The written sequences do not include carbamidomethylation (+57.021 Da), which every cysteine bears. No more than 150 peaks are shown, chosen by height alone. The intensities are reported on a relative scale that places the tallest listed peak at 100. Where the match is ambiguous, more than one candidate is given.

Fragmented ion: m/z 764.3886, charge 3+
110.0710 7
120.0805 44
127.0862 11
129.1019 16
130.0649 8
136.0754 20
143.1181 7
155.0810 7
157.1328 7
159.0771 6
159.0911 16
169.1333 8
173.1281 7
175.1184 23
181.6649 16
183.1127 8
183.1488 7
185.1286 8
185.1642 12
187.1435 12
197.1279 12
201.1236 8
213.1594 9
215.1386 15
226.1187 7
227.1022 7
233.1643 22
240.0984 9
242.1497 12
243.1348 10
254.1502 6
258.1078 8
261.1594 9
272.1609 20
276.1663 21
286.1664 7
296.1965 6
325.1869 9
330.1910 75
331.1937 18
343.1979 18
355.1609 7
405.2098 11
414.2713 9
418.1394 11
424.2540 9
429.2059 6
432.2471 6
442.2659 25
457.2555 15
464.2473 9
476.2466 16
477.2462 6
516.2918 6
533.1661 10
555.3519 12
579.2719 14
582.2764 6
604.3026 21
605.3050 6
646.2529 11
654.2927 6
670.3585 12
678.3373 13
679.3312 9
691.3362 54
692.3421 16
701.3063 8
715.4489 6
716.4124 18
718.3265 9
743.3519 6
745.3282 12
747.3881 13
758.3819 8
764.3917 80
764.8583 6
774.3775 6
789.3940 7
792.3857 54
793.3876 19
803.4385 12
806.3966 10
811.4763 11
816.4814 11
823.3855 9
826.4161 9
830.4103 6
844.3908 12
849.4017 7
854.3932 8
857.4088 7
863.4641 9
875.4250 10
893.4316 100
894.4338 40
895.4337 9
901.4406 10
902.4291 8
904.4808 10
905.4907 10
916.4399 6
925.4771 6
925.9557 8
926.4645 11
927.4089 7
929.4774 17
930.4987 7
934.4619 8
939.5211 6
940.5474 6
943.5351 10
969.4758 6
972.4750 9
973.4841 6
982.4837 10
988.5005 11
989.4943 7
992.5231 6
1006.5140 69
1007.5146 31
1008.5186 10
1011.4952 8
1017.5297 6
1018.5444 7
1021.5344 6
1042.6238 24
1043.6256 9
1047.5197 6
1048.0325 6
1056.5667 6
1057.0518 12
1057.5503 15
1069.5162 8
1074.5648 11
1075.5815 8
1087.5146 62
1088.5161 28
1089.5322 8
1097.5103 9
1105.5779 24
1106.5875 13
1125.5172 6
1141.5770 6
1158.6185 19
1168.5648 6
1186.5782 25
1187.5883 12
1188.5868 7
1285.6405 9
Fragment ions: y_8+ = 893.4316 | prec+++ = 764.3917 | y_9+ = 1006.5140 | b_11+ = 1087.5146 | y_7+ = 792.3857 | y_6+ = 691.3362 | y_8+ iso1 = 894.4338 | y_9+ iso1 = 1007.5146 | b_11+ iso1 = 1088.5161 | b_12+ = 1186.5782 | b_5+ = 442.2659 | y_10+ = 1105.5779 | y_1+ = 175.1184 | y_5+ = 604.3026 | y_2+ = 276.1663 | b_3+ = 272.1609 | y_7+ iso1 = 793.3876 | b_4+ = 343.1979 | y_6+ iso1 = 692.3421 | y_4+ = 476.2466 | internal-LT = 215.1386 | y_10+ iso1 = 1106.5875 | b_6+ = 555.3519 | internal-VL-CO = 185.1642 | internal-LT-CO = 187.1435 | b_12+ iso1 = 1187.5883 | internal-GLA = 242.1497 | internal-LT-H2O = 197.1279 | internal-DCAA = 418.1394 | y_3+ = 405.2098 | y_9-H2O+ = 988.5005 | y_8-H2O+ = 875.4250 | b_9+ = 901.4406 | y_9+ iso2 = 1008.5186 | b_5-H2O+ = 424.2540 | internal-VL = 213.1594 | b_13+ = 1285.6405 | b_10+ = 972.4750 | b_4-H2O+ = 325.1869 | y_8+ iso2 = 895.4337 | a_5+ = 414.2713 | internal-AAD = 258.1078 | internal-LA = 185.1286 | prec-H2O+++ = 758.3819 | internal-LA-CO = 157.1328 | b_12+ iso2 = 1188.5868 | y_4+ iso1 = 477.2462 | b_10+ iso1 = 973.4841 | b_8+ = 830.4103 | y_5+ iso1 = 605.3050 | b_2+ = 159.0771 | b_3-H2O+ = 254.1502 | b_12-H2O+ = 1168.5648 | y_7-H2O+ = 774.3775 | y_17-H2O++ = 916.4399
Best hit: TGLAVLDCAADVVLTTSQAETR [0.98]
Modified residues: only the fixed ones; Monoisotopic mass: 2290.1475 Da; Error: -1.5 ppm; Explained intensity: 52%; Cleavages seen: 19 of 21; From protein: Probable long-chain-fatty-acid--AMP ligase FadD30 (fadD30, P9WQ57); Precursor neutral mass: 2290.144 Da

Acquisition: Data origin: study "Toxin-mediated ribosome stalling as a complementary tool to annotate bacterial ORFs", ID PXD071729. Material from Mycobacterium tuberculosis H37Rv was analysed. Protease used: trypsin. The instrument used was Orbitrap Eclipse.